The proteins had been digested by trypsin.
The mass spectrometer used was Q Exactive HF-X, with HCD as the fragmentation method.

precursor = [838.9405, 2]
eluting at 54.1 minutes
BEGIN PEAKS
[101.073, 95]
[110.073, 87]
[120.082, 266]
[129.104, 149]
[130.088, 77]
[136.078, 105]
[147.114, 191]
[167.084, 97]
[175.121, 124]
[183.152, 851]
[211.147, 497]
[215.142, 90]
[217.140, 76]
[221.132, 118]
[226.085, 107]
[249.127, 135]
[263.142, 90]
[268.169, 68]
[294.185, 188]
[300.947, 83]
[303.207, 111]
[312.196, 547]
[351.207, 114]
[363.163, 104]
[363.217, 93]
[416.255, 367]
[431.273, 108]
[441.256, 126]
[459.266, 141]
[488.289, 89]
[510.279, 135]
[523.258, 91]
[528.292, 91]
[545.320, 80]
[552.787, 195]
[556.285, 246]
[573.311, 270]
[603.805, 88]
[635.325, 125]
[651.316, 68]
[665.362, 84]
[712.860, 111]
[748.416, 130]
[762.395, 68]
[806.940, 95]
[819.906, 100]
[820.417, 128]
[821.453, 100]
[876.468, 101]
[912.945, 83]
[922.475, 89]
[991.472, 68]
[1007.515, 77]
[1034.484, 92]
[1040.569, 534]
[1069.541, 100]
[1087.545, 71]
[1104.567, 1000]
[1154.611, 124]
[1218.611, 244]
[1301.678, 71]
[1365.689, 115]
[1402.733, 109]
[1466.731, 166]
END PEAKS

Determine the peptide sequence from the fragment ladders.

The precursor has m/z 838.9405 and charge 2+, which gives a neutral mass of 1675.866 Da.

Take water plus a proton (19.018) as the start and read the y series from the C-terminus:
y1 147.114: +128.096 = K
y? 303.207: +156.093 = tentatively R, or G + V, order unknown
y? 488.289: +185.082 = tentatively A + N, or G + Q, order unknown
y? 635.325: +147.036 = M(+15.99)
y? 748.416: +113.091 = L/I
y? 876.468: +128.052 = Q
y? 1007.515: +131.047 = M
y? 1104.567: +97.052 = P
y? 1218.611: +114.044 = N
y? 1365.689: +147.078 = F
y? 1466.731: +101.042 = T
Intact peptide (MH+) less the final y ion: 210.14 = tentatively L/I + P, order unknown

We read the b series from the N-terminus, starting from a proton (1.007):
b2 211.147: +210.140 = tentatively L/I + P, order unknown
b3 312.196: +101.049 = T
b4 459.266: +147.070 = F
b5 573.311: +114.045 = N

That gives [210.140]TFNPMQLM[Oxidation][185.082][156.093]K; these steps do not settle the rest. Any L could be I.

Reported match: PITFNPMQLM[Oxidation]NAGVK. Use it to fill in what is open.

PI weighs 210.137, for the gap of 210.140.
NA weighs 185.080, for the gap of 185.082.
GV weighs 156.090, for the gap of 156.093.
Calculated mass 1675.843 Da; observed 1675.866 Da.

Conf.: firm
Marked peaks:
- 101.073: immonium Q
- 120.082: immonium F
- 129.104: y1-H2O
- 130.088: y1-NH3
- 147.114: y1
- 183.152: a2
- 211.147: b2
- 215.142: internal-IT
- 221.132: internal-TF-CO
- 249.127: internal-TF
- 294.185: b3-H2O
- 303.207: y3
- 312.196: b3
- 431.273: a4
- 441.256: b4-H2O
- 459.266: b4
- 488.289: y5
- 552.787: y10^2
- 556.285: b5-NH3
- 573.311: b5
- 635.325: y6
- 748.416: y7
- 806.940: precursor-CH4SO^2
- 876.468: y8
- 1007.515: y9
- 1040.569: y10-CH4SO
- 1087.545: y10-NH3
- 1104.567: y10
- 1154.611: y11-CH4SO
- 1218.611: y11
- 1301.678: y12-CH4SO
- 1365.689: y12
- 1402.733: y13-CH4SO
- 1466.731: y13